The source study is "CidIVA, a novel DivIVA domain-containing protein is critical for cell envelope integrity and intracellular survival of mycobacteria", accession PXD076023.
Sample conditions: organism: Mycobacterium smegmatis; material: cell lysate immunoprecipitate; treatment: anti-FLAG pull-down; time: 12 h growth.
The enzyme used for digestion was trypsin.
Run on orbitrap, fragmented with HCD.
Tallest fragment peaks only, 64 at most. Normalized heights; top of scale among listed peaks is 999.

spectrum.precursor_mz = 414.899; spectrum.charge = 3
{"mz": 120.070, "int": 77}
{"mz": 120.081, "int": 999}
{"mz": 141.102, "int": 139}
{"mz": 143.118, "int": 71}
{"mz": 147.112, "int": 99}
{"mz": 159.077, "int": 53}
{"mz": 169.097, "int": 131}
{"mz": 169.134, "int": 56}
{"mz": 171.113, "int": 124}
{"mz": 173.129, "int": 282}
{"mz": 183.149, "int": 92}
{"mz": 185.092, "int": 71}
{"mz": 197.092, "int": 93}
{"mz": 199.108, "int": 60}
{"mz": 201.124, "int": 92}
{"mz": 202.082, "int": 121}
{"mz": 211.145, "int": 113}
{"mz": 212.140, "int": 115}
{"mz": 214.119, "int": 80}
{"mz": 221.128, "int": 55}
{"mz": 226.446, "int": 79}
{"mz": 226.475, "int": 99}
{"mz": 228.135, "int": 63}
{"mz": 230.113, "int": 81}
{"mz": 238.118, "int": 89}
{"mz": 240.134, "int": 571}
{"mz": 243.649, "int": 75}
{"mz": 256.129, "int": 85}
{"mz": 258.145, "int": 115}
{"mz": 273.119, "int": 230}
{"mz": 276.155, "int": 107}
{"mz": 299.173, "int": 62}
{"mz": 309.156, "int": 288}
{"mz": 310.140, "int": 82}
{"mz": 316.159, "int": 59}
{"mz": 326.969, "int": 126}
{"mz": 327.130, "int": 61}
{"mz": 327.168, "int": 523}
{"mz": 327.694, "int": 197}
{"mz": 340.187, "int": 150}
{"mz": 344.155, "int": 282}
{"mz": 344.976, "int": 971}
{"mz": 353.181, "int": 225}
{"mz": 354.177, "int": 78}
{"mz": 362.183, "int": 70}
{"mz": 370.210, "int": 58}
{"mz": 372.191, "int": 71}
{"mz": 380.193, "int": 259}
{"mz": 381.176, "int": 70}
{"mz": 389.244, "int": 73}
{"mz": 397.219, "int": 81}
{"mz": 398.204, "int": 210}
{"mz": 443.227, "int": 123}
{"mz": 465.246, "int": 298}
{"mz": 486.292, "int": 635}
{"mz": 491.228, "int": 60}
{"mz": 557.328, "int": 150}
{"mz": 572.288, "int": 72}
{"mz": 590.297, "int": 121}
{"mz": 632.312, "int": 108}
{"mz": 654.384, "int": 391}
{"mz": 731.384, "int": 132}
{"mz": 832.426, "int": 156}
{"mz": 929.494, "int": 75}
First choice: LSLPTVANHYK
Certainty: 0.90
Lower-ranked matches: none
Modified residues: none; Matched intensity: 11%; Precursor neutral mass: 1241.675 Da; Order not shown by the fragments: L1-S2, A7-Y10
Peak labels: 147.11 -> y1, 632.31 -> y5, 731.38 -> y6, 832.43 -> y7, 929.49 -> y8, 465.25 -> y8^2, 201.12 -> b2, 173.13 -> a2